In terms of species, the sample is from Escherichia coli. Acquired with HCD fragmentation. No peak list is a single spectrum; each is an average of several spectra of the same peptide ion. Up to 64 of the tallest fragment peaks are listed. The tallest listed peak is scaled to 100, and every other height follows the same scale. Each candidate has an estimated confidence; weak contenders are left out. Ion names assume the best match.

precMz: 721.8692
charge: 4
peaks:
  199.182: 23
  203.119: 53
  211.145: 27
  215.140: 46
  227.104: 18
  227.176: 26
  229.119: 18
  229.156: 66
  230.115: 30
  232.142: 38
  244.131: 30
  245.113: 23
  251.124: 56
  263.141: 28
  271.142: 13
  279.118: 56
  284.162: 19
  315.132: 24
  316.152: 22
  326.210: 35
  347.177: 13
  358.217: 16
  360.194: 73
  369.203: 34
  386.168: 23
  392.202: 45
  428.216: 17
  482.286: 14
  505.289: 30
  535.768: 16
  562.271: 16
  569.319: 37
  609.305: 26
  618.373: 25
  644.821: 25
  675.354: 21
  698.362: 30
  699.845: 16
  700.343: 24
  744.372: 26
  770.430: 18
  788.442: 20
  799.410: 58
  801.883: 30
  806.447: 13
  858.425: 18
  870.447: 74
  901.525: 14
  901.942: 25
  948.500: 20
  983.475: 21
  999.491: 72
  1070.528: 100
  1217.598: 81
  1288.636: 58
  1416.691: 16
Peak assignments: y2 +GR (232.142), y3 +H (369.203), y4 +L (482.286), y5 +S (569.319), y6 +E (698.362), y7 +T (799.410), y8 +A (870.447), y9 +E (999.491), y10 +A (1070.528), y10++ (535.768), y11 +F (1217.598), y11++ (609.305), y12 +A (1288.636), y12++ (644.821), y13 +Q (1416.691), y14++ +A (744.372), y15++ +D (801.883), y16++ +L (858.425), y17++ +S (901.942), y18++ +Y (983.475), b2 +FM (279.118), b3 +L (392.202), b4 +L (505.289), b5 +L (618.373), b7 +ST (806.447), y13-H2O++ (699.845), y13-NH3++ (700.343), b7-H2O (788.442), b8-H2O (901.525), a2 (251.124), internal-LL-CO (199.182), internal-TL (215.140), internal-LL (227.176), internal-LD (229.119), internal-AQA (271.142), internal-DAQ (315.132), internal-SLD (316.152), internal-QAF (347.177), internal-MLL (358.217), internal-DAQA (386.168), internal-LDAQ (428.216)
Possible peptides: {"FMLLLSTLYSLDAQAFAEATESLHGR": 0.99}
Modifications: none; Theoretical neutral mass: 2883.4477 Da; Share of listed intensity explained: 74%; Bond coverage: 22 of 25; Source protein: Negative modulator of initiation of replication (seqA, P0AFY8); Protein positions: 91-116; Protein's organism: Escherichia coli; Stretches of unproven order: F1-M2, S6-T7, G25-R26